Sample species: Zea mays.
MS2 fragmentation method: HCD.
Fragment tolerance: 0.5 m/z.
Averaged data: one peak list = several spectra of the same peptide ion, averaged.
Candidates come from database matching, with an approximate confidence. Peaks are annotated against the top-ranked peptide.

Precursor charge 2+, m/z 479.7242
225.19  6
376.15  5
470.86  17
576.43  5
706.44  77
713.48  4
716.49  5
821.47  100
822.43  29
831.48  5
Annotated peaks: {"y6": 706.44, "y7": 821.47, "a2": 225.19, "precursor-H2O 2+": 470.86, "y7 13C": 822.43}
Shortlist:
* HDMEALSR, very likely, 90%
PTMs: none; Formula: C38H63N13O14S; Theoretical neutral mass: 957.4338 Da; Intensity explained: 90%; Bonds covered: 2 of 7